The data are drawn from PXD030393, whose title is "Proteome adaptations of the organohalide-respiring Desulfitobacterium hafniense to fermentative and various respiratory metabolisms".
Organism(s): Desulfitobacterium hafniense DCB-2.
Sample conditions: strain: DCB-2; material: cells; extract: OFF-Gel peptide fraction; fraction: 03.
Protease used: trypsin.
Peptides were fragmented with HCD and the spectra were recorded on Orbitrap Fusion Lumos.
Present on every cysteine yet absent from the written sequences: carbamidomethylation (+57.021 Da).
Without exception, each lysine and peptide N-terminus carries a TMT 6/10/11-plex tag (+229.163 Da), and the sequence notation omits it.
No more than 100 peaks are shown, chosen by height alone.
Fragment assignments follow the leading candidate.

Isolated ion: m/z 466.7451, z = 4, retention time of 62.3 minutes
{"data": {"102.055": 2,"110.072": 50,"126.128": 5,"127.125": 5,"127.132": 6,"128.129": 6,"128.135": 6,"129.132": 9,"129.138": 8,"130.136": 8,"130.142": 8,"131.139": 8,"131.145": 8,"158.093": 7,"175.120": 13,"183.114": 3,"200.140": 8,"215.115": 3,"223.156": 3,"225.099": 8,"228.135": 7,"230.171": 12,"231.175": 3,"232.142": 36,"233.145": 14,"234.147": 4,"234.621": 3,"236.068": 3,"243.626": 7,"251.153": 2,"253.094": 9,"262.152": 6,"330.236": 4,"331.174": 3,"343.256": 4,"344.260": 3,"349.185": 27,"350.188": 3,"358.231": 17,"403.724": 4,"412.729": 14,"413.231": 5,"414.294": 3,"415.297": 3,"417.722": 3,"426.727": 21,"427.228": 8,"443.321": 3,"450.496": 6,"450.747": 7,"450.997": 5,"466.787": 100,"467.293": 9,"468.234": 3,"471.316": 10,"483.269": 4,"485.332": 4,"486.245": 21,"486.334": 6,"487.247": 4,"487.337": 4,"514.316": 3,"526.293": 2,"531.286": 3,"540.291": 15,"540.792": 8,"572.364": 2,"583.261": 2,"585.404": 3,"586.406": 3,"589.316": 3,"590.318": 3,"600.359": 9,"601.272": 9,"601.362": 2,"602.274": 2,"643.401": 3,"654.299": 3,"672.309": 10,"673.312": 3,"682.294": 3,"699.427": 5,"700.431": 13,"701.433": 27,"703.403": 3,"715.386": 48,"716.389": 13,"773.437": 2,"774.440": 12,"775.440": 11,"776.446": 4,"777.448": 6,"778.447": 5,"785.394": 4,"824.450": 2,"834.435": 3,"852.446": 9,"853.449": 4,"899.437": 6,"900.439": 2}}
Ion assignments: 175.120 -> y(1) +R; 262.152 -> y(2) +S; 349.185 -> y(3) +S; 486.245 -> y(4) +H; 243.626 -> y(4)(2+); 601.272 -> y(5) +D; 672.309 -> y(6) +A; 785.394 -> y(7) +L; 899.437 -> y(8) +N; 358.231 -> b(1) +Q; 471.316 -> b(2) +I; 600.359 -> b(3) +E; 715.386 -> b(4) +D; 852.446 -> b(5) +H; 426.727 -> b(5)(2+); 483.269 -> b(6)(2+) +I; 540.291 -> b(7)(2+) +N; 158.093 -> y(1)-NH3; 331.174 -> y(3)-H2O; 468.234 -> y(4)-H2O; 234.621 -> y(4)-H2O(2+); 583.261 -> y(5)-H2O; 654.299 -> y(6)-H2O; 834.435 -> b(5)-H2O; 417.722 -> b(5)-H2O(2+); 531.286 -> b(7)-H2O(2+); 330.236 -> a(1); 443.321 -> a(2); 572.364 -> a(3); 824.450 -> a(5); 200.140 -> internal IN-CO; 223.156 -> internal HI-CO; 225.099 -> internal HS; 228.135 -> internal IN; 251.153 -> internal HI; 253.094 -> internal DH; 102.055 -> imm. E; 110.072 -> imm. H; 230.171 -> tag ion; 126.128 -> reporter; 127.125 -> reporter; 127.132 -> reporter; 128.129 -> reporter; 128.135 -> reporter; 129.132 -> reporter; 129.138 -> reporter; 130.136 -> reporter; 130.142 -> reporter; 131.139 -> reporter; 131.145 -> reporter; 231.175 -> tag ion+i; 350.188 -> y(3)+i; 427.228 -> b(5)(2+)+i; 487.247 -> y(4)+i; 540.792 -> b(7)(2+)+i; 601.362 -> b(3)+i; 602.274 -> y(5)+i; 673.312 -> y(6)+i; 716.389 -> b(4)+i; 853.449 -> b(5)+i; 900.439 -> y(8)+i
What it could be:
* QIEDHINLADHSSR, probability 99%
Modified residues: only the fixed ones; Formula: C75[13C]4H127N24[15N]O27; Monoisotopic mass: 1862.9438 Da; Mass error: +4.0 ppm; Explained intensity: 59%; Backbone bonds with an ion: 13 of 13; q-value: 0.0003; Observed mass: 1862.951 Da